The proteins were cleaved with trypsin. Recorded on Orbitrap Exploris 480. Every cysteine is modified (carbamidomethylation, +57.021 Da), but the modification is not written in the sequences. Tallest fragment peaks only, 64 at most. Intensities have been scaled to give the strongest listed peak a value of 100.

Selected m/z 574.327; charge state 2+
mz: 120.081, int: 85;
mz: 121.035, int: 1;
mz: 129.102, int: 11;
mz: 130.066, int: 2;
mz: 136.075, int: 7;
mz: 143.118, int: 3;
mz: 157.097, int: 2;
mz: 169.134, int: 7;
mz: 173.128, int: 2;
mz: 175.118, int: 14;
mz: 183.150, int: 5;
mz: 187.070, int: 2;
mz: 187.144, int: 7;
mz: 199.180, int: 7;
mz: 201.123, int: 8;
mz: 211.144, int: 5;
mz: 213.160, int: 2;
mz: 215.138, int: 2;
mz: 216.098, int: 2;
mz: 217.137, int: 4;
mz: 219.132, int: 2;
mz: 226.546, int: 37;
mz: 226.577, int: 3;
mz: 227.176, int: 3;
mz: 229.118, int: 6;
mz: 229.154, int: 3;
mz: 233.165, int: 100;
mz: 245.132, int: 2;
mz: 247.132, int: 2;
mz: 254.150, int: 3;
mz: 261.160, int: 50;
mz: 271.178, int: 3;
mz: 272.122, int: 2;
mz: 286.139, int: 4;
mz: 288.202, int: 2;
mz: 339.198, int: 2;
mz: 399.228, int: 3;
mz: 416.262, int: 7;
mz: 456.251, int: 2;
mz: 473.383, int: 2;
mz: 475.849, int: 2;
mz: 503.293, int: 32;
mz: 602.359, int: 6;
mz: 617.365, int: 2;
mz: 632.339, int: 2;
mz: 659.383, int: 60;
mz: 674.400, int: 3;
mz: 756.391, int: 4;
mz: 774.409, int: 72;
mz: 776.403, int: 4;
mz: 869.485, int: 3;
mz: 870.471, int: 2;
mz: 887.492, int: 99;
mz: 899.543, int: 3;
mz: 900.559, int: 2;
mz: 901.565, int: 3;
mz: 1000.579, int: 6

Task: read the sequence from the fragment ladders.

Precursor m/z 574.327, charge 2+, neutral mass 1146.639 Da.

From a start of water plus a proton (19.018), the y ions read from the C-terminal end:
y1 175.118: +156.100 = R
y2 288.202: +113.084 = L/I
y? 416.262: +128.060 = a gap, perhaps Q, or A + G
y? 503.293: +87.031 = S
y? 602.359: +99.066 = V
y? 659.383: +57.024 = G
y? 774.409: +115.026 = D
y? 887.492: +113.083 = L/I
y? 1000.579: +113.087 = L/I
From the final y ion to the whole peptide (MH+): 147.07 = F

So far the sequence reads FLLDGVS[128.060]LR, with masses in place of the unread parts. Mass does not tell L from I, so L stands for either.

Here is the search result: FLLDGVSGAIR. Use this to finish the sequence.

GA accounts for the 128.060 gap (calc. 128.059).
Peptide mass: 1146.640 Da (calculated).

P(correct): 99%
Peaks accounted for: 120.081 is Imm-F; 129.102 is internal GV-CO; 157.097 is internal GV; 175.118 is y1; 199.180 is internal LL-CO; 201.123 is internal LD-CO; 216.098 is internal SGA; 227.176 is internal LL; 229.118 is internal LD; 233.165 is a2; 261.160 is b2; 271.178 is y2-NH3; 272.122 is internal DGV; 286.139 is internal LDG; 288.202 is y2; 416.262 is y4; 503.293 is y5; 602.359 is y6; 659.383 is y7; 756.391 is y8-H2O; 774.409 is y8; 869.485 is y9-H2O; 870.471 is y9-NH3; 887.492 is y9; 1000.579 is y10